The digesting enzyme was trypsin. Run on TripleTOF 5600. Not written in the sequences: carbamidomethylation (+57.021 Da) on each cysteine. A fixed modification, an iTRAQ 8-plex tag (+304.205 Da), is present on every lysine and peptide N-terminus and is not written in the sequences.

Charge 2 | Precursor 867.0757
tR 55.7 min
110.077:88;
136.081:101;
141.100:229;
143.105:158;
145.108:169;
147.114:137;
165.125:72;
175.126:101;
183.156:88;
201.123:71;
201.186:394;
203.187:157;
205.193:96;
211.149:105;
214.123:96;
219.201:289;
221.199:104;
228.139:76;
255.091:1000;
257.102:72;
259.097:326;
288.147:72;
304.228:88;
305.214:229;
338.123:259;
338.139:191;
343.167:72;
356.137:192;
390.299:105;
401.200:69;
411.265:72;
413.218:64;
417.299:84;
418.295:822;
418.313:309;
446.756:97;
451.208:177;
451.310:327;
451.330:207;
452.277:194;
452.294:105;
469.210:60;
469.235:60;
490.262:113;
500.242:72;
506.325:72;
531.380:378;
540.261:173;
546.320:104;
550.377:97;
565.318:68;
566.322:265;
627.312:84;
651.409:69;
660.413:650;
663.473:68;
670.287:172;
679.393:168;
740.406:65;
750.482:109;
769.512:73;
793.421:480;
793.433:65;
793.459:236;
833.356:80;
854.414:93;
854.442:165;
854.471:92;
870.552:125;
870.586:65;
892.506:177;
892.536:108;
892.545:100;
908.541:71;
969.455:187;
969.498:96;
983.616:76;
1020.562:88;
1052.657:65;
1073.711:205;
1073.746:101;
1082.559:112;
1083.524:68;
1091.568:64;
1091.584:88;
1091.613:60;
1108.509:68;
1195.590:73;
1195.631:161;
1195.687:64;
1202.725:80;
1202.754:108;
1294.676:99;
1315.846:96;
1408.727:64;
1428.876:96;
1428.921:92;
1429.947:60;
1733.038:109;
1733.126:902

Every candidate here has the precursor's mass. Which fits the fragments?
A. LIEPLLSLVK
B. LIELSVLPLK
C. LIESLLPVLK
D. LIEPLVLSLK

Option A, LIEPLLSLVK. Tally of matched b and y ions: 10 for A, 7 for B, 8 for C and 8 for D.

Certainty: 0.99
Explained peaks: {"390.299": "a1", "418.295": "b1", "451.310": "y1", "531.380": "b2", "550.377": "y2", "660.413": "b3", "663.473": "y3", "750.482": "y4", "870.552": "b5", "983.616": "b6", "1052.657": "b7-H2O", "1073.711": "y7", "1202.754": "y8", "1315.846": "y9", "1733.126": "precursor"}